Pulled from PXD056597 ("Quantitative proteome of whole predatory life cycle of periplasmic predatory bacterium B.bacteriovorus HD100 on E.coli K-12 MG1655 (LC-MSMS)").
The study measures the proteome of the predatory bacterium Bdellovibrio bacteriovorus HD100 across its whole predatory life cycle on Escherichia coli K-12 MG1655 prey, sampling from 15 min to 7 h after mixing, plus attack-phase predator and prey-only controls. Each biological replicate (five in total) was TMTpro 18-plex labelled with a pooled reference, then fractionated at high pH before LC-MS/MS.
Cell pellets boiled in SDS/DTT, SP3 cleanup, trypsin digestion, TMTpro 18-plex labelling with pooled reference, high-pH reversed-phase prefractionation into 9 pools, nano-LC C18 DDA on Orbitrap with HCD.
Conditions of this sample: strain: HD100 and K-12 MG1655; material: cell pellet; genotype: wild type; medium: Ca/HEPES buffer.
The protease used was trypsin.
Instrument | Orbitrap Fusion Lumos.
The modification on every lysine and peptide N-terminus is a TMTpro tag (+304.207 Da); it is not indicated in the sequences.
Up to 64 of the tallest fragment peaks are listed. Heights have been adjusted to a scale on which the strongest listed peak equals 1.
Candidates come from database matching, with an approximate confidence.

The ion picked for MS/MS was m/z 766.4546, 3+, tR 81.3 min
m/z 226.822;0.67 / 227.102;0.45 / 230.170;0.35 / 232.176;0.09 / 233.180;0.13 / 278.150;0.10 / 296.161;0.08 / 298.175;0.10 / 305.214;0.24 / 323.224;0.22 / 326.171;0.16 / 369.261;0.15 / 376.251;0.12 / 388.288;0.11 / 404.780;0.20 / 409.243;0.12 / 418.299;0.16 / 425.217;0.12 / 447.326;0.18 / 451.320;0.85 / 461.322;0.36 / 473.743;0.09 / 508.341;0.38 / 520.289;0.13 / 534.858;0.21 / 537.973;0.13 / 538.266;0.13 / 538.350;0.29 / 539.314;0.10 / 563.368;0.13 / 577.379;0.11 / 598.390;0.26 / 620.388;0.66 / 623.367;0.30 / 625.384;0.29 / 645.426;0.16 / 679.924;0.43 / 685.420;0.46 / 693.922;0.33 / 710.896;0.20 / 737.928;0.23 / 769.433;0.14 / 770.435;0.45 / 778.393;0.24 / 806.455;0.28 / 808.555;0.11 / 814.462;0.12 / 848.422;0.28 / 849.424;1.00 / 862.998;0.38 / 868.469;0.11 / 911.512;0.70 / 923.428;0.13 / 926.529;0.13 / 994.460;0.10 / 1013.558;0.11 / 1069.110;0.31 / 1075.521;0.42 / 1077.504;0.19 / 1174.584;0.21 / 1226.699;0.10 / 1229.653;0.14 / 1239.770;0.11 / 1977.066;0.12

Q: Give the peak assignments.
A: y1 451.32 | y2 598.39 | y3 685.42 | y4 814.46 | y5 911.51 | y8 1229.65 | b1(2+) 369.26 | b2 808.56 | b2(2+) 404.78 | b3(2+) 461.32 | b4(2+) 534.86 | b5(2+) 563.37 | b6 1239.77 | b6(2+) 620.39 | b7(2+) 693.92 | tag ion 305.21

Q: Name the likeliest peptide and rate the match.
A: KAIFGNFPESFK, probability 0.99
Another precursor seems to contribute: QETDAPEVLSGVFDGK, 3+, precursor 767.41. Ions: y2 508.34 | y3 623.37 | y4 770.44 | b4 778.39 | b5 849.42 | y6 926.53 | y7 1013.56 | b7 1075.52 | b8 1174.58